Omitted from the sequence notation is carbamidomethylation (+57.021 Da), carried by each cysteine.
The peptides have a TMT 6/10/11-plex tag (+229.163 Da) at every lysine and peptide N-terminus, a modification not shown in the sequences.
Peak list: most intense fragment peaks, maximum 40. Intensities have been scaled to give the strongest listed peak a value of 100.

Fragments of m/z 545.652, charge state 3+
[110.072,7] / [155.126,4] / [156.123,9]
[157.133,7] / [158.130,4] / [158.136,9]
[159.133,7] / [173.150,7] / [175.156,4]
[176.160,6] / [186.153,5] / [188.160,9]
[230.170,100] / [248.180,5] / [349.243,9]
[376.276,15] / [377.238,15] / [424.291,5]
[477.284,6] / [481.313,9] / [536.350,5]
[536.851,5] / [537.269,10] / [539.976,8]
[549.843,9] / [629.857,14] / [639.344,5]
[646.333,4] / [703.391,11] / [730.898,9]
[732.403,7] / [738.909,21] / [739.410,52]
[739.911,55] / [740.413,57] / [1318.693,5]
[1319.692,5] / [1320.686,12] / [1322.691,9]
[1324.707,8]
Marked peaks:
y1: 376.276
y3 2+: 424.291
y4 2+: 481.313
y5 2+: 549.843
y6 2+: 629.857
b1: 377.238
b2: 537.269
a1: 349.243
a3: 646.333
parent-NH3 3+: 539.976
immonium H: 110.072
whole tag: 230.170
Proposed peptides:
  FCHNNKK (0.99)
Explained intensity: 37% | Observed mass: 1633.934 Da | Order not fixed by the main ion series: N5-K6

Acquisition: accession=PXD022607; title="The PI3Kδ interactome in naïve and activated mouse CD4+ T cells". Origin (species): Mus musculus. Sample details: material: CD4+ T cell blasts; extract: streptavidin affinity purification; mixed: p110δ-AviTag vs control pull-down, unstimulated vs TCR-stimulated. Cleaved with trypsin. The spectra come from Q Exactive Plus, and fragmentation was by HCD.